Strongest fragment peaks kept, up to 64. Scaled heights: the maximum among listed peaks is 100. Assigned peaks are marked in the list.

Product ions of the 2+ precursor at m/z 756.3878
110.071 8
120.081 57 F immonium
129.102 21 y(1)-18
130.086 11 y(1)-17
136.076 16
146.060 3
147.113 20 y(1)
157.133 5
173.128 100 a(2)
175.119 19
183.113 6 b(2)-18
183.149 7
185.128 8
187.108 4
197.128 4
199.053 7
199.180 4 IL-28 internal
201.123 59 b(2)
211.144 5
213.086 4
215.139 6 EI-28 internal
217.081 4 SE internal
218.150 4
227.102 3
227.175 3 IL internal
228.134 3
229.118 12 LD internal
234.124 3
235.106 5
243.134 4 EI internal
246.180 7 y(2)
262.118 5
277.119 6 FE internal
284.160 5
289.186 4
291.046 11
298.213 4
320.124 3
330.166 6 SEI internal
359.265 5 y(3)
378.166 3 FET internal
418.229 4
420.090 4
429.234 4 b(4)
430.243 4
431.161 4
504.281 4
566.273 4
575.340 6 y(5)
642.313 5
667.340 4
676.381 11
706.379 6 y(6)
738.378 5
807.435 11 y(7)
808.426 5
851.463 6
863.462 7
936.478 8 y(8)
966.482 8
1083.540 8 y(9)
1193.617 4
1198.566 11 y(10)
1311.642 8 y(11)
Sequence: SILDFETMSEIVK
How sure: 0.99
Modified residues: none
Precursor mass error: +1.4 ppm
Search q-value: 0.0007
Specificity: one end was not made by the enzyme
Order not fixed by the main ion series: S1-I2, S9-E10

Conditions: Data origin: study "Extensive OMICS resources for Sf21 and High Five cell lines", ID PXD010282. Organisms in this study: Spodoptera frugiperda and Trichoplusia ni. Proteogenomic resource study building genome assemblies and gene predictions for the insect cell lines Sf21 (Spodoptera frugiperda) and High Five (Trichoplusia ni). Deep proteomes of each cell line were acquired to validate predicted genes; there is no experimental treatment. Sample details: strain: Sf21; material: cells; extract: tryptic peptides, high pH reversed-phase prefractionated; method: MaxQuant Andromeda peak list, HCD FTMS. The protein sample was treated with trypsin for digestion. The peak lists were processed by MaxQuant, which moves fragments of known charge to their 1+ m/z.